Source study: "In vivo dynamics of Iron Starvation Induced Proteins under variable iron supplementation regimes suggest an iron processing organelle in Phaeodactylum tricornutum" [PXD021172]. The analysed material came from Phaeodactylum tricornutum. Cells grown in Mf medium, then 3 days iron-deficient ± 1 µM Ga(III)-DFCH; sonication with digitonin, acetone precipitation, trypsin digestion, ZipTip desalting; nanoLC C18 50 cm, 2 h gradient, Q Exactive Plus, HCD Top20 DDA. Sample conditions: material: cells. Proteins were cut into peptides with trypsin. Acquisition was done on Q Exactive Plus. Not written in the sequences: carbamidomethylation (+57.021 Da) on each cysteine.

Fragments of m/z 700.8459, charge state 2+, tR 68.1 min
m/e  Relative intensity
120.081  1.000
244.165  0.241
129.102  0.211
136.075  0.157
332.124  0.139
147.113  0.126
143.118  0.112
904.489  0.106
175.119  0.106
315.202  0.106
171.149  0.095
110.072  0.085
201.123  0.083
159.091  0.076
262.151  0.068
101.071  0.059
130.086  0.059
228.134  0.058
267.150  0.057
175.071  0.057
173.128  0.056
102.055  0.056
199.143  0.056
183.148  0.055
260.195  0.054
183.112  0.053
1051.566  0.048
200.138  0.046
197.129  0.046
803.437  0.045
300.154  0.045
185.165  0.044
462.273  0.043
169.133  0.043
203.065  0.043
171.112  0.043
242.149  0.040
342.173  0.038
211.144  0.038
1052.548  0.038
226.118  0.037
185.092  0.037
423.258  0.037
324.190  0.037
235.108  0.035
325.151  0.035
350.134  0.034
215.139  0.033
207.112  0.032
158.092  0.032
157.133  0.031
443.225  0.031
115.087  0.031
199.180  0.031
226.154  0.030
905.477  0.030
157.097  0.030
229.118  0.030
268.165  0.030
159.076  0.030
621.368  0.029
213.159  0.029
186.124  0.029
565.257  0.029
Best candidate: DSFFTNNLFAPK [0.99]
Elemental formula: C66H93N15O19
Monoisotopic mass: 1399.6772 Da
Precursor mass error: +0.0 ppm
Share of listed intensity explained: 53%
Backbone bonds with an ion: 8 of 11
Protein's organism: Phaeodactylum tricornutum
Precursor neutral mass: 1399.677 Da
Order not shown by the fragments: D1-S2, N6-L8
Marked peaks:
imm(F) 120.081
y1-H2O 129.102
y1-NH3 130.086
y1 147.113
a2 175.071
internal NL-CO 200.138
b2 203.065
internal SF-CO 207.112
y2-H2O 226.154
internal NL 228.134
internal SF 235.108
y2 244.165
y3 315.202
b3-H2O 332.124
b3 350.134
internal TNNL 443.225
y4 462.273
y7 803.437
y8 904.489
y9 1051.566